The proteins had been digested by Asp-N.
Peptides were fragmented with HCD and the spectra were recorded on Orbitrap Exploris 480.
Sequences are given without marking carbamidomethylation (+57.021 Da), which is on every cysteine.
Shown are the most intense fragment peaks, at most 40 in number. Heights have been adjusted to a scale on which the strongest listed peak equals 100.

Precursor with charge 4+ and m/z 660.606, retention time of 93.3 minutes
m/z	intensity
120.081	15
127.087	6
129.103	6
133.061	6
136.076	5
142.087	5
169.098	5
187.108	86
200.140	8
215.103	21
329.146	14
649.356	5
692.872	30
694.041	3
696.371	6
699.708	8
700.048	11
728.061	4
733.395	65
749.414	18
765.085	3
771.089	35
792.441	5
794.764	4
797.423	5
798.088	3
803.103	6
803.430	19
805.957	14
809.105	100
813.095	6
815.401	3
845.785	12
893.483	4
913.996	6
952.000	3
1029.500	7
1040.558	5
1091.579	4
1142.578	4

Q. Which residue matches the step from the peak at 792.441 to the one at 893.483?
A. The separation is 101.042, consistent with threonine (T) at residue mass 101.048.

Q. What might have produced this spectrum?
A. DVNLTNRSELISTRFTGATGRAFL (high)

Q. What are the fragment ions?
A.
792.441	y8
893.483	y9
1040.558	y10
649.356	y12^2+
692.872	y13^2+
749.414	y14^2+
805.957	y15^2+
913.996	y17^2+
699.708	y19^3+
733.395	y20^3+
771.089	y21^3+
809.105	y22^3+
215.103	b2
329.146	b3
1029.500	b9
1142.578	b10
187.108	a2
120.081	imm F
700.048	y19^3+ isotope

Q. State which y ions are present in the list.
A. y8, y9, y10, y12, y13, y14, y15, y17, y19, y20, y21 and y22.

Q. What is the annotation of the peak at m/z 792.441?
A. The ion observed at m/z 792.441 is y8. It represents the last 8 residues (GATGRAFL), charge 1+.